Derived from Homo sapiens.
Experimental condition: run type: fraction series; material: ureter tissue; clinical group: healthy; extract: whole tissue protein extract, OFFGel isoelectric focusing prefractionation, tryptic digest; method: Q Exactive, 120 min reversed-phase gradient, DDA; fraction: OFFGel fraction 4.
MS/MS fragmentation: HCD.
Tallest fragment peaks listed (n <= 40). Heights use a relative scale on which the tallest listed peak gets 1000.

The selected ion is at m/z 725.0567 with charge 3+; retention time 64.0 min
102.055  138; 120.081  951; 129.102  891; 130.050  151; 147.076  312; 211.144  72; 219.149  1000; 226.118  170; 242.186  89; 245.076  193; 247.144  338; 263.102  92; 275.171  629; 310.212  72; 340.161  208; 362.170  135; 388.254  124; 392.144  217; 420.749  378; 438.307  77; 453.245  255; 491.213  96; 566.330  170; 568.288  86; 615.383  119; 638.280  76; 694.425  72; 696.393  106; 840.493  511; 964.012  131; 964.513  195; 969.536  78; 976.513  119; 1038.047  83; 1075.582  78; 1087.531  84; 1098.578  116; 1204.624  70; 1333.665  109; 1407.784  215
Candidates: {"VFDEFKPLVEEPQNLIKQ": 0.99}
Molecular formula: C101H157N23O30 | Mass error: +0.7 ppm | Intensity explained: 86%
Peaks accounted for:
102.055  138 E immonium; 120.081  951 F immonium; 129.102  891 ?; 130.050  151 y1-17; 147.076  312 y1; 211.144  72 internal-PL; 219.149  1000 a2; 226.118  170 internal-PQ; 242.186  89 internal-IK; 245.076  193 internal-DE; 247.144  338 b2; 263.102  92 internal-FD; 275.171  629 y2; 310.212  72 internal-PLV; 340.161  208 internal-PQN; 362.170  135 b3; 388.254  124 y3; 392.144  217 internal-FDE; 420.749  378 y7^2; 438.307  77 internal-KPLV; 453.245  255 internal-PQNL; 491.213  96 b4; 566.330  170 internal-PQNLI; 568.288  86 ?; 615.383  119 y5; 638.280  76 b5; 694.425  72 internal-PQNLIK; 696.393  106 ?; 840.493  511 y7; 964.012  131 y16^2; 964.513  195 y16^2 13C; 969.536  78 y8; 976.513  119 b8; 1038.047  83 ?; 1075.582  78 b9; 1087.531  84 ?; 1098.578  116 y9; 1204.624  70 b10; 1333.665  109 b11; 1407.784  215 y12